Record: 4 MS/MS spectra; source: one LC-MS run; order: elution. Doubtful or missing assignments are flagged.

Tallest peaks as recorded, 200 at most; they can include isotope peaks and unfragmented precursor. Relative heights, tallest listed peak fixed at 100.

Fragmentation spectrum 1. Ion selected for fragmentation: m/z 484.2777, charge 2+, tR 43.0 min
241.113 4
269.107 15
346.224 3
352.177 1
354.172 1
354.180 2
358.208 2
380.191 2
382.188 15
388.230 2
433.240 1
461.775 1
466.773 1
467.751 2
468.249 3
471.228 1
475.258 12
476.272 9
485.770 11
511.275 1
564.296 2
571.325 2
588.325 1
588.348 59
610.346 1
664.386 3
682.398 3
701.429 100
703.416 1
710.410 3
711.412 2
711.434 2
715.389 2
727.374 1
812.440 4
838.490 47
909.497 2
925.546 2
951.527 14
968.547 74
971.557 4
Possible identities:
#1 EHLKRER (prob. 0.50)
#2 anything else (prob. 0.50)
Precursor neutral mass: 966.541 Da
Fragment annotation: b3+ = 380.19, precursor-H2O++ = 475.26, y4-NH3+ = 571.33, y4+ = 588.35, b5+ = 664.39, y5+ = 701.43, y6+ = 838.49

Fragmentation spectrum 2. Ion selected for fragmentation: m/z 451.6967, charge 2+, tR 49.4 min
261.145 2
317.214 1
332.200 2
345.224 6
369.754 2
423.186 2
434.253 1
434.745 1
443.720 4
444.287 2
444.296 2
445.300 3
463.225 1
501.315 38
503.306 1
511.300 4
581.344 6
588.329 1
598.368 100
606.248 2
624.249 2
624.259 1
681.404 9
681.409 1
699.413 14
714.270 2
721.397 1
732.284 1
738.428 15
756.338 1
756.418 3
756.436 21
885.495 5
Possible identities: no peptide assigned
Precursor neutral mass: 901.379 Da

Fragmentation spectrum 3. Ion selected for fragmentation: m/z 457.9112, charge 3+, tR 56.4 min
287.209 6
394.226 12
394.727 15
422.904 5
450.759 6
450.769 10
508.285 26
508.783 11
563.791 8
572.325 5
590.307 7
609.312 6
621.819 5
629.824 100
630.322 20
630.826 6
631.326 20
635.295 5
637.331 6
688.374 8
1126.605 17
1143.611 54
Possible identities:
#1 LDQDLVEDLRR (prob. 0.95)
Bonds covered: 6 of 10; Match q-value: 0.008; Precursor neutral mass: 1370.712 Da; Order taken from the database: E7-R11
Fragment annotation: y6++ = 394.23, y7++ = 450.77, y8++ = 508.29, y8++ M+1 = 508.78, y9-NH3++ = 563.79, b10-H2O++ = 590.31, y10++ = 629.82, y10++ M+1 = 630.32, y10++ M+2 = 630.83, y5+ = 688.37, y9-NH3+ = 1126.61, y9+ = 1143.61

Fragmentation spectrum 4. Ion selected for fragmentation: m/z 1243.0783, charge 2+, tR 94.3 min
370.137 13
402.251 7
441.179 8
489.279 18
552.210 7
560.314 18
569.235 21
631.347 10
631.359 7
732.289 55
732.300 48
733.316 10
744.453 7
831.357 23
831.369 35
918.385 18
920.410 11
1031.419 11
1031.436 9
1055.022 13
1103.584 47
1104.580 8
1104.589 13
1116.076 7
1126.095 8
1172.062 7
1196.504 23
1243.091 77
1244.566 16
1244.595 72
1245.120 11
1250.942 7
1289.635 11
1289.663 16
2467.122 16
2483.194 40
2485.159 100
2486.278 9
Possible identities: not identified
Precursor neutral mass: 2484.142 Da

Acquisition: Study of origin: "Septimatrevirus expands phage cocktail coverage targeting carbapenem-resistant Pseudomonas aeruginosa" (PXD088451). Protease for the digest: trypsin. The mass spectrometer used for acquisition was timsTOF HT.